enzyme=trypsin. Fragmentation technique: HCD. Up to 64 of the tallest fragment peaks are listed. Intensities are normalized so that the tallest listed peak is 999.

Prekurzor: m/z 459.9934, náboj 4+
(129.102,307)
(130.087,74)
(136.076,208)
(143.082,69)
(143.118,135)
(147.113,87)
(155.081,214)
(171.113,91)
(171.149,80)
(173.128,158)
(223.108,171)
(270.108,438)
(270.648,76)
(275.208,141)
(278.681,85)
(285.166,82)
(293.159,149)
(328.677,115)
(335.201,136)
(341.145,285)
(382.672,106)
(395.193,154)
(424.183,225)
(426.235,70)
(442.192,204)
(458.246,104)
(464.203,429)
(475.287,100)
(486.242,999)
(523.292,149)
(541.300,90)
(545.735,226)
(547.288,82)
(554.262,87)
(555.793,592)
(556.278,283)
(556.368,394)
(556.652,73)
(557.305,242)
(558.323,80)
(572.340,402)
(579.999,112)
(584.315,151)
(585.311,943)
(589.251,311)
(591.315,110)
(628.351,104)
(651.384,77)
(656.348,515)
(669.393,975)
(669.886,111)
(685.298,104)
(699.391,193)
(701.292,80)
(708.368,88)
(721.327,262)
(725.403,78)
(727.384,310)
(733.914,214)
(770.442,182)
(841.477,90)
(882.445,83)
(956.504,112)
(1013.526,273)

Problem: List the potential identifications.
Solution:
* RQSNVAAPGDATPPAEKK (almost certain)

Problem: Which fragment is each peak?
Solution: 147.113 (y1 +K), 275.208 (y2 +K), 475.287 (y4 +AE), 572.340 (y5 +P), 669.393 (y6 +P), 335.201 (y6²⁺), 770.442 (y7 +T), 841.477 (y8 +A), 956.504 (y9 +D), 1013.526 (y10 +G), 555.793 (y11²⁺ +P), 591.315 (y12²⁺ +A), 285.166 (b2 +RQ), 486.242 (b4 +SN), 585.311 (b5 +V), 293.159 (b5²⁺), 656.348 (b6 +A), 328.677 (b6²⁺), 727.384 (b7 +A), 129.102 (y1-H2O), 130.087 (y1-NH3), 651.384 (y6-H2O), 458.246 (a4), 628.351 (a6), 699.391 (a7), 143.082 (internal-AA), 143.118 (internal-VA-CO), 155.081 (internal-PG), 171.113 (internal-VA), 270.108 (internal-PGD), 341.145 (internal-APGD), 395.193 (internal-PPAE), 426.235 (internal-PAEK), 442.192 (internal-PGDAT)

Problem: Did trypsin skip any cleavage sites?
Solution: 2 in total, after R1 and K17.

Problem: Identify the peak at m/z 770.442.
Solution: The peak at m/z 770.442 belongs to y7, i.e. the last 7 residues (TPPAEKK), charge 1+.